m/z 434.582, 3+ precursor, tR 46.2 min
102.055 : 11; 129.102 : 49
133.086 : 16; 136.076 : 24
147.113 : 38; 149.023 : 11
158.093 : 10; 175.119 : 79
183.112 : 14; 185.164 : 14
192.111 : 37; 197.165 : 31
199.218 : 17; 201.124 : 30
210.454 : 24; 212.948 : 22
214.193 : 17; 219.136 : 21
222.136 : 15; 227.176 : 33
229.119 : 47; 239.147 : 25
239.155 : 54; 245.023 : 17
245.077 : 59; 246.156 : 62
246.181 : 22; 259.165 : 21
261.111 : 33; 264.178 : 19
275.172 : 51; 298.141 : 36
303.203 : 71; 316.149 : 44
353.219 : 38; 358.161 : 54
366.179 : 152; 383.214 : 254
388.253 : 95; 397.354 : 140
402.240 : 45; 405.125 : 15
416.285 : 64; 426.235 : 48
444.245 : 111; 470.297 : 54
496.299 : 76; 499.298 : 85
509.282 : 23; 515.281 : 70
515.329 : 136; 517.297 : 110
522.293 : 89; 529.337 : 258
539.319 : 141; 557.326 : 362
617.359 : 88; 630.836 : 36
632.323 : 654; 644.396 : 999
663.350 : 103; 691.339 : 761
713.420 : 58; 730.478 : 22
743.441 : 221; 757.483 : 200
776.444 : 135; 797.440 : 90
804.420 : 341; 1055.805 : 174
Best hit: KLDSLLDELQK (prob. 0.99)
Modified residues: none
Molecular formula: C57H100N14O20
Theoretical neutral mass: 1300.7238 Da
Intensity explained: 28%
Bonds covered: 7 of 10
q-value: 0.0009
Source protein: EF-hand domain-containing protein (CHLRE_01g016300v5, A0A2K3E5V6)
Protein's organism: Chlamydomonas reinhardtii
Order not fixed by the main ion series: K1-S4
Fragment annotation: 147.113 is y1 | 275.172 is y2 | 388.253 is y3 | 517.297 is y4 | 632.323 is y5 | 444.245 is b4 | 557.326 is b5 | 129.102 is y1-H2O | 426.235 is b4-H2O | 539.319 is b5-H2O | 214.193 is a2 | 529.337 is a5 | 298.141 is internal LDS-H2O | 316.149 is internal LDS | 358.161 is internal LDE | 102.055 is imm. E
Probably co-isolated: YRELELIHAR (3+), giving 175.119 is y1 | 246.156 is y2 | 383.214 is y3 | 496.299 is y4 | 691.339 is b5 | 804.420 is b6

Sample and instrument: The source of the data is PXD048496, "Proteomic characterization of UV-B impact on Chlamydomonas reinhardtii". Organism of origin: Chlamydomonas reinhardtii. Conditions of this sample: material: cells, membrane-enriched pellet; treatment: UV-B; time: 16 h; medium: High Salt Medium. Proteins were subjected to digestion with trypsin. Spectrometer: Q Exactive HF.